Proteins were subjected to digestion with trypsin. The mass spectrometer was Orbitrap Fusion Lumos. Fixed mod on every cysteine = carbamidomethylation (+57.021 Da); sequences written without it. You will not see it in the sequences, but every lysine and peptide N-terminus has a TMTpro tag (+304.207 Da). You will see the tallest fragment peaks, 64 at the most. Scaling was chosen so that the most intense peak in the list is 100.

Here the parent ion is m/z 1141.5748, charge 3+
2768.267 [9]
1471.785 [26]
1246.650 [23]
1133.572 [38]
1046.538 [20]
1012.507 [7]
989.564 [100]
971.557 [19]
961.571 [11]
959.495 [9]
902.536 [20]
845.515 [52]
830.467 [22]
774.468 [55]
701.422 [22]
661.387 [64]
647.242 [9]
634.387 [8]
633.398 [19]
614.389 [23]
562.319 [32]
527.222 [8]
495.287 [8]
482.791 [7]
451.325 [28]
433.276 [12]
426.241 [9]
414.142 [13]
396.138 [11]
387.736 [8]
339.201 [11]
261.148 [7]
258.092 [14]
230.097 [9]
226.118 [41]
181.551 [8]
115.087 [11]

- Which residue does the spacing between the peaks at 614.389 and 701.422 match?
  Observed 87.033, residue mass 87.032, matched to serine (S).

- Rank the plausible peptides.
  QEVIAGSPCSSLMEGTPQISSEESYK
Estimated confidence: almost certain

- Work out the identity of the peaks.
  - 226.118: internal-PQ
- 230.097: internal-PC-CO
- 258.092: internal-PC
- 433.276: b_1
- 451.325: y_1
- 562.319: b_2
- 614.389: y_2
- 633.398: a_3
- 661.387: b_3
- 701.422: y_3
- 774.468: b_4
- 830.467: y_4
- 845.515: b_5
- 902.536: b_6
- 959.495: y_5
- 961.571: a_7
- 971.557: b_7-H2O
- 989.564: b_7
- 1046.538: y_6
- 1133.572: y_7
- 1246.650: b_9
- 1471.785: y_10